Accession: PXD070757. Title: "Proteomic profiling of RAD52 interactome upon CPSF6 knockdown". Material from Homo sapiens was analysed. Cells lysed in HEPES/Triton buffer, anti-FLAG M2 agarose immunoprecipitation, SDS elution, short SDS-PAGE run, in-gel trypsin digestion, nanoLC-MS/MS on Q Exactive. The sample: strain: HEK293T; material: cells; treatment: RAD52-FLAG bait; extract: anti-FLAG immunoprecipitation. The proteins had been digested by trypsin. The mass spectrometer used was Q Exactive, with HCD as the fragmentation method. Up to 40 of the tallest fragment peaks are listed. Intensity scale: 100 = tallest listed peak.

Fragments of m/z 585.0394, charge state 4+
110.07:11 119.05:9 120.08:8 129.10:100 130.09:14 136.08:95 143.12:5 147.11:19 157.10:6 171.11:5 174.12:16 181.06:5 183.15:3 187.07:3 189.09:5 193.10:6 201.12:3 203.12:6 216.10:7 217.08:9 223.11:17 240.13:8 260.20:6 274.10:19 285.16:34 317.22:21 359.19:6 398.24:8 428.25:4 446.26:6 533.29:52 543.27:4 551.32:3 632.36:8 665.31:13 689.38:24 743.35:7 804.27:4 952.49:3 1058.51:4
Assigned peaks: 147.11 = y1 +K, 260.20 = y2 +L, 317.22 = y3 +G, 446.26 = y4 +E, 533.29 = y5 +S, 632.36 = y6 +V, 689.38 = y7 +G, 157.10 = b1 +(+57.02)-V, 285.16 = b2 +Q, 398.24 = b3 +L, 543.27 = b9^2, 665.31 = b11^2 +ED, 743.35 = b13^2 +VG, 130.09 = y1-17, 428.25 = y4-18, 129.10 = a1, 143.12 = internal-GL-28, 171.11 = internal-GL, 187.07 = internal-EG, 189.09 = internal-SE-28, 217.08 = internal-SE, 274.10 = internal-SEG, 110.07 = imm H, 136.08 = imm Y
Leading candidate: (+57.02)-VQLKDGSYHEDVGYGVSEGLK, 0.90
PTMs: carbamidomethylation on the N-terminus; Molecular formula: C102H157N27O36; Theoretical neutral mass: 2336.1285 Da; Error: +0.0 ppm; Precursor neutral mass: 2336.128 Da; Order not shown by the fragments: K4-H9, E10-D11, V12-G13